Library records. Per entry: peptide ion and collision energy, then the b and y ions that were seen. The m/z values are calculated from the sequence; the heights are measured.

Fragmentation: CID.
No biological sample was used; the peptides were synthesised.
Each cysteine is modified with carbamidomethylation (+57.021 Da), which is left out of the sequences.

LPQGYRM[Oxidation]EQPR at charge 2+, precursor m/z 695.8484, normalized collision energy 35
- [211.14, 1] <b(2)>
- [272.17, 25] <y(2)>
- [338.66, 1] <y(5)²⁺>
- [339.20, 3] <b(3)>
- [358.20, 1] <b(6)²⁺>
- [396.22, 3] <b(4)>
- [400.23, 97] <y(3)>
- [416.71, 1] <y(6)²⁺>
- [496.24, 1] <b(8)²⁺>
- [498.24, 1] <y(7)²⁺>
- [526.75, 15] <y(8)²⁺>
- [529.27, 12] <y(4)>
- [559.29, 18] <b(5)>
- [560.27, 6] <b(9)²⁺>
- [590.78, 19] <y(9)²⁺>
- [639.31, 9] <y(10)²⁺>
- [676.31, 12] <y(5)>
- [715.39, 16] <b(6)>
- [832.41, 2] <y(6)>
- [862.42, 3] <b(7)>
- [991.47, 100] <b(8)>
- [995.47, 1] <y(7)>
- [1052.49, 3] <y(8)>
- [1119.53, 44] <b(9)>
- [1180.55, 1] <y(9)>
- [1216.58, 6] <b(10)>

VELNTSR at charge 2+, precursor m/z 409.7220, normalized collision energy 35
- [175.12, 1] <y(1)>
- [229.12, 51] <b(2)>
- [239.12, 1] <y(4)²⁺>
- [262.15, 2] <y(2)>
- [295.67, 2] <y(5)²⁺>
- [342.20, 9] <b(3)>
- [360.19, 1] <y(6)²⁺>
- [363.20, 5] <y(3)>
- [456.25, 2] <b(4)>
- [477.24, 21] <y(4)>
- [557.29, 1] <b(5)>
- [590.33, 100] <y(5)>
- [644.33, 1] <b(6)>
- [719.37, 7] <y(6)>

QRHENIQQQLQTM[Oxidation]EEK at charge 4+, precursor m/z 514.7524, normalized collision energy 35
- [147.11, 1] <y(1)>
- [184.43, 1] <b(4)³⁺>
- [203.10, 1] <y(3)²⁺>
- [222.44, 1] <b(5)³⁺>
- [260.14, 1] <b(6)³⁺>
- [276.14, 5] <b(4)²⁺>
- [276.16, 5] <y(2)>
- [285.17, 1] <b(2)>
- [302.82, 1] <b(7)³⁺>
- [327.14, 6] <y(5)²⁺>
- [333.16, 2] <b(5)²⁺>
- [345.51, 9] <b(8)³⁺>
- [388.20, 83] <b(9)³⁺>
- [389.70, 7] <b(6)²⁺>
- [391.17, 7] <y(6)²⁺>
- [405.20, 4] <y(3)>
- [422.23, 4] <b(3)>
- [425.89, 100] <b(10)³⁺>
- [447.72, 7] <y(7)²⁺>
- [453.73, 10] <b(7)²⁺>
- [502.26, 34] <b(12)³⁺>
- [517.76, 8] <b(8)²⁺>
- [551.27, 1] <b(4)>
- [551.27, 1] <b(13)³⁺>
- [552.23, 6] <y(4)>
- [575.77, 1] <y(9)²⁺>
- [581.79, 74] <b(9)²⁺>
- [594.28, 5] <b(14)³⁺>
- [637.30, 10] <b(15)³⁺>
- [638.33, 15] <b(10)²⁺>
- [639.80, 2] <y(10)²⁺>
- [653.28, 35] <y(5)>
- [665.31, 12] <b(5)>
- [696.35, 1] <y(11)²⁺>
- [702.36, 8] <b(11)²⁺>
- [752.88, 1] <b(12)²⁺>
- [753.37, 1] <y(12)²⁺>
- [778.40, 2] <b(6)>
- [781.34, 59] <y(6)>
- [817.89, 1] <y(13)²⁺>
- [826.40, 2] <b(13)²⁺>
- [886.42, 1] <y(14)²⁺>
- [894.42, 7] <y(7)>
- [906.45, 1] <b(7)>
- [955.44, 1] <b(15)²⁺>
- [964.47, 1] <y(15)²⁺>
- [1022.48, 1] <y(8)>
- [1034.51, 1] <b(8)>
- [1162.57, 1] <b(9)>

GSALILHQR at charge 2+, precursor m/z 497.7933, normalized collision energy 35
- [145.06, 1] <b(2)>
- [175.12, 4] <y(1)>
- [216.10, 8] <b(3)>
- [277.16, 3] <y(4)²⁺>
- [303.18, 26] <y(2)>
- [329.18, 23] <b(4)>
- [333.71, 8] <y(5)²⁺>
- [346.71, 1] <b(7)²⁺>
- [390.25, 22] <y(6)²⁺>
- [425.77, 24] <y(7)²⁺>
- [440.24, 59] <y(3)>
- [442.27, 18] <b(5)>
- [469.28, 5] <y(8)²⁺>
- [553.32, 100] <y(4)>
- [555.35, 7] <b(6)>
- [666.40, 58] <y(5)>
- [692.41, 16] <b(7)>
- [779.49, 8] <y(6)>
- [820.47, 5] <b(8)>
- [850.53, 2] <y(7)>
- [937.56, 1] <y(8)>

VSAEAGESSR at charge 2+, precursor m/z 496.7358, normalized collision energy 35
- [175.12, 4] <y(1)>
- [187.11, 16] <b(2)>
- [258.14, 10] <b(3)>
- [262.15, 3] <y(2)>
- [268.13, 3] <y(5)²⁺>
- [349.18, 20] <y(3)>
- [368.17, 3] <y(7)²⁺>
- [387.19, 26] <b(4)>
- [403.69, 38] <y(8)²⁺>
- [458.22, 62] <b(5)>
- [478.23, 46] <y(4)>
- [515.25, 6] <b(6)>
- [535.25, 100] <y(5)>
- [606.28, 67] <y(6)>
- [644.29, 12] <b(7)>
- [731.32, 4] <b(8)>
- [735.33, 30] <y(7)>
- [806.36, 70] <y(8)>
- [818.35, 3] <b(9)>
- [893.40, 10] <y(9)>

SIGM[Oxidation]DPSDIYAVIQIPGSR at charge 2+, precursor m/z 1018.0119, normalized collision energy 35
- [319.17, 1] <y(3)>
- [405.18, 2] <b(4)>
- [416.23, 81] <y(4)>
- [520.21, 8] <b(5)>
- [529.31, 25] <y(5)>
- [552.31, 1] <y(10)²⁺>
- [617.26, 1] <b(6)>
- [657.37, 50] <y(6)>
- [666.37, 1] <y(12)²⁺>
- [704.29, 2] <b(7)>
- [758.41, 5] <y(14)²⁺>
- [770.45, 100] <y(7)>
- [815.93, 3] <y(15)²⁺>
- [819.32, 9] <b(8)>
- [869.52, 28] <y(8)>
- [889.44, 5] <y(16)²⁺>
- [917.95, 22] <y(17)²⁺>
- [932.40, 24] <b(9)>
- [940.56, 37] <y(9)>
- [974.50, 20] <y(18)²⁺>
- [1095.47, 11] <b(10)>
- [1103.62, 42] <y(10)>
- [1166.50, 12] <b(11)>
- [1216.70, 14] <y(11)>
- [1265.57, 34] <b(12)>
- [1331.73, 6] <y(12)>
- [1378.66, 21] <b(13)>
- [1418.76, 3] <y(13)>
- [1506.71, 17] <b(14)>
- [1515.82, 33] <y(14)>
- [1619.80, 65] <b(15)>
- [1630.84, 5] <y(15)>
- [1716.85, 2] <b(16)>
- [1773.87, 1] <b(17)>
- [1777.88, 1] <y(16)>
- [1834.90, 1] <y(17)>
- [1860.90, 3] <b(18)>

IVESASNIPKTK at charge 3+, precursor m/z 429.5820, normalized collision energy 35
- [188.63, 1] <y(3)²⁺>
- [248.16, 2] <y(2)>
- [293.70, 1] <y(5)²⁺>
- [376.26, 1] <y(3)>
- [394.24, 5] <y(7)²⁺>
- [429.23, 1] <b(4)>
- [429.76, 1] <y(8)²⁺>
- [500.27, 1] <b(5)>
- [520.29, 6] <b(10)²⁺>
- [537.79, 83] <y(10)²⁺>
- [570.82, 1] <b(11)²⁺>
- [587.30, 100] <b(6)>
- [587.33, 100] <y(11)²⁺>
- [700.44, 2] <y(6)>
- [701.35, 5] <b(7)>
- [787.47, 2] <y(7)>
- [814.43, 1] <b(8)>
- [858.50, 1] <y(8)>
- [911.48, 1] <b(9)>
- [945.54, 1] <y(9)>
- [1074.58, 1] <y(10)>